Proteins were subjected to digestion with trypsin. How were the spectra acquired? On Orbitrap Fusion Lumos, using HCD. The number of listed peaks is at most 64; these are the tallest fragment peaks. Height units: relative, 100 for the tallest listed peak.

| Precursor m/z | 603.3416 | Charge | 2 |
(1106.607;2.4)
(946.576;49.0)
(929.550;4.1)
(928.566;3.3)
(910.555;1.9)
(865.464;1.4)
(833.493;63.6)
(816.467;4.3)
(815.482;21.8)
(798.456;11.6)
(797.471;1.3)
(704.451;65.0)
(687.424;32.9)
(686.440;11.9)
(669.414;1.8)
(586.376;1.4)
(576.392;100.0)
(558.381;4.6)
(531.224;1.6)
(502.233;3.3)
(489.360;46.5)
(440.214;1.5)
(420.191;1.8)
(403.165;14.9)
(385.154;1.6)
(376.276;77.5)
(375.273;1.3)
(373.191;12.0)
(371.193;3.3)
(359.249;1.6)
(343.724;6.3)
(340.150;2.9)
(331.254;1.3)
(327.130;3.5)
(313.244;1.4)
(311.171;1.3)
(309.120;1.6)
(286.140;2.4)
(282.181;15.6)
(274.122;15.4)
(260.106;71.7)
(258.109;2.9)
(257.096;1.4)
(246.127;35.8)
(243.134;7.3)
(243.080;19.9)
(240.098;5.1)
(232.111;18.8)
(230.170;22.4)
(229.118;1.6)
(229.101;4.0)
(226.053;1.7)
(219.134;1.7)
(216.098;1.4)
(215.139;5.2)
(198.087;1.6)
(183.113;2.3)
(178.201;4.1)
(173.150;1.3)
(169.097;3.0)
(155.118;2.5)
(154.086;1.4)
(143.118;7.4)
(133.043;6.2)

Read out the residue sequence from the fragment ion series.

A neutral mass of 1204.669 Da follows from the precursor at m/z 603.3416 with charge 2+.

The y ladder begins at 19.018 (water plus a proton) and is read from the C-terminus:
y1 376.276: +357.258 = K(+229.16)
y2 489.360: +113.084 = L/I
y3 576.392: +87.032 = S
y4 704.451: +128.059 = Q
y5 833.493: +129.042 = E
y6 946.576: +113.083 = L/I
y7 1106.607: +160.031 = C(+57.02)
Delta mass, final y ion to intact peptide (MH+): 99.07 = V

b ions in order from the N-terminus, measured from a proton (1.007):
b2 260.106: +259.099 = tentatively C(+57.02) + V, or M + Q, order unknown
b3 373.191: +113.085 = L/I
b4 502.233: +129.042 = E

The matching peptide is VC(cam)LEQSLK(tmt); 1204.669 Da is its calculated mass. The masses do not tell L from I, so that choice is not read from the ladders.

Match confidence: 99%
Identified fragments: 376.276 y1 | 489.360 y2 | 576.392 y3 | 704.451 y4 | 833.493 y5 | 946.576 y6 | 1106.607 y7 | 260.106 b2 | 373.191 b3 | 502.233 b4 | 359.249 y1-NH3 | 558.381 y3-H2O | 686.440 y4-H2O | 687.424 y4-NH3 | 343.724 y4-H2O++ | 815.482 y5-H2O | 816.467 y5-NH3 | 928.566 y6-H2O | 929.550 y6-NH3 | 232.111 a2 | 198.087 int. QS-H2O | 215.139 int. LE-CO | 216.098 int. QS | 240.098 int. EQ-H2O | 243.134 int. LE | 246.127 int. C(cam)L-CO | 258.109 int. EQ | 274.122 int. C(cam)L | 371.193 int. LEQ | 385.154 int. C(cam)LE-H2O | 403.165 int. C(cam)LE | 531.224 int. C(cam)LEQ | 133.043 immonium C(cam) | 230.170 tag ion